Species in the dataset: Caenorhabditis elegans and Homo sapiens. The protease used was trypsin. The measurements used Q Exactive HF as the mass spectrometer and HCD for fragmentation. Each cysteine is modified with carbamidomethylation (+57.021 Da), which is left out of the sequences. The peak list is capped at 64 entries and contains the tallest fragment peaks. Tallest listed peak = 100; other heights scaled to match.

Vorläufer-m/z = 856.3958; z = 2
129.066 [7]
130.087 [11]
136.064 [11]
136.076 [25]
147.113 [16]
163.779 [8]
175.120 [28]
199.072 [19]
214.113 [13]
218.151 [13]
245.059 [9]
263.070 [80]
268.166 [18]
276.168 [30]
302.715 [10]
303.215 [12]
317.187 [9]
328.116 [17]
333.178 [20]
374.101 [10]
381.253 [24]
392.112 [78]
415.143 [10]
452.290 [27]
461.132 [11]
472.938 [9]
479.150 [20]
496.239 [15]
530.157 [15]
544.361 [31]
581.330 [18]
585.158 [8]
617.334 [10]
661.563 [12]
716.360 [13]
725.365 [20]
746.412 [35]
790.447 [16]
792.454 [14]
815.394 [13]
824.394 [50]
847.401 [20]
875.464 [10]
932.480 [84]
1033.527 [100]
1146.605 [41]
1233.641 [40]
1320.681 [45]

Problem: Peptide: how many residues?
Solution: A total of 15 residues.

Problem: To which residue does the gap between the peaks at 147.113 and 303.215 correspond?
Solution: Peak-to-peak difference 156.102; matches arginine (R), residue mass 156.101.

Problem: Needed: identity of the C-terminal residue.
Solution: Lysine [K].

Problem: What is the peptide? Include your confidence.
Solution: M(+15.99)DESSLTGESDQIRK
Certainty: 99%

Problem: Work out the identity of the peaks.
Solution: 130.09 -> y(1)-NH3+ | 147.11 -> y(1)+ | 199.07 -> b(2)-CH4SO+ | 245.06 -> b(2)-H2O+ | 263.07 -> b(2)+ | 303.22 -> y(2)+ | 328.12 -> b(3)-CH4SO+ | 374.10 -> b(3)-H2O+ | 392.11 -> b(3)+ | 415.14 -> b(4)-CH4SO+ | 461.13 -> b(4)-H2O+ | 479.15 -> b(4)+ | 544.36 -> y(4)+ | 617.33 -> y(11)++ | 716.36 -> y(13)-H2O++ | 725.37 -> y(13)++ | 746.41 -> y(6)+ | 824.39 -> parent-CH4SO++ | 847.40 -> parent-H2O++ | 875.46 -> y(7)+ | 932.48 -> y(8)+ | 1033.53 -> y(9)+ | 1146.61 -> y(10)+ | 1233.64 -> y(11)+ | 1320.68 -> y(12)+

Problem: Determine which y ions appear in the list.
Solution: y1, y2, y4, y6, y7, y8, y9, y10, y11, y12 and y13.

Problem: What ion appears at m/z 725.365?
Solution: m/z 725.365 is y(13)++: the last 13 residues (ESSLTGESDQIRK), charge 2+.

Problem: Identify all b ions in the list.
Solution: b2, b3 and b4.